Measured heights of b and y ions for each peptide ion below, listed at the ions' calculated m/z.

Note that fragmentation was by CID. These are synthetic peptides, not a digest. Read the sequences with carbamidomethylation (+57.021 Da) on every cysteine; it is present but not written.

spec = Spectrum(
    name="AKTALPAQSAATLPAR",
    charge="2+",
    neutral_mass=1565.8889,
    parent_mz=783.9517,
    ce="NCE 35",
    peaks=[(301.19, 1, "b3"), (343.21, 6, "y3"), (372.22, 2, "b4"), (456.29, 3, "y4"), (457.76, 3, "y9 2+"), (485.31, 16, "b5"), (541.80, 4, "y11 2+"), (557.34, 3, "y5"), (598.34, 3, "y12 2+"), (628.38, 3, "y6"), (653.40, 2, "b7"), (684.39, 2, "y14 2+"), (699.41, 3, "y7"), (748.43, 2, "y15 2+"), (914.51, 3, "y9"), (939.53, 1, "b10"), (985.54, 3, "y10"), (1010.56, 1, "b11"), (1082.60, 100, "y11"), (1111.61, 2, "b12"), (1195.68, 7, "y12"), (1224.69, 6, "b13"), (1266.72, 4, "y13"), (1367.76, 5, "y14")]
)

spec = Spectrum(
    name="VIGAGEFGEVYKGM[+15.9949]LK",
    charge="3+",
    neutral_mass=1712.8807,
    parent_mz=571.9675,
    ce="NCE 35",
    peaks=[(213.16, 4, "b2"), (687.34, 8, "y12 2+"), (722.86, 2, "y13 2+"), (751.37, 100, "y14 2+"), (807.91, 3, "y15 2+")]
)

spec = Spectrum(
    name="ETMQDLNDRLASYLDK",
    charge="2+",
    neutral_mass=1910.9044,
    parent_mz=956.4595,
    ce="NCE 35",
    peaks=[(362.14, 4, "b3"), (375.22, 12, "y3"), (490.20, 2, "b4"), (538.29, 14, "y4"), (605.22, 7, "b5"), (608.78, 2, "b10 2+"), (625.32, 23, "y5"), (654.35, 16, "y11 2+"), (687.82, 2, "b12 2+"), (696.36, 5, "y6"), (769.35, 5, "b13 2+"), (775.89, 8, "y13 2+"), (809.44, 1, "y7"), (825.89, 6, "b14 2+"), (841.41, 12, "y14 2+"), (883.41, 5, "b15 2+"), (891.94, 11, "y15 2+"), (947.38, 100, "b8"), (965.54, 28, "y8"), (1080.57, 6, "y9"), (1103.48, 9, "b9"), (1194.61, 7, "y10"), (1216.56, 9, "b10"), (1287.60, 17, "b11"), (1307.70, 28, "y11"), (1374.63, 15, "b12"), (1422.72, 14, "y12"), (1537.70, 19, "b13"), (1550.78, 4, "y13"), (1650.78, 18, "b14"), (1765.81, 28, "b15")]
)

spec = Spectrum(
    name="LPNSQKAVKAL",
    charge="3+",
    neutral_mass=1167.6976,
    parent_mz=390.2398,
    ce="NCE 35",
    peaks=[(211.14, 2, "b2"), (251.17, 1, "y5 2+"), (331.23, 2, "y3"), (422.77, 2, "y8 2+"), (430.30, 1, "y4"), (479.79, 12, "y9 2+"), (483.79, 3, "b9 2+"), (501.34, 2, "y5"), (519.31, 3, "b10 2+"), (528.31, 100, "y10 2+")]
)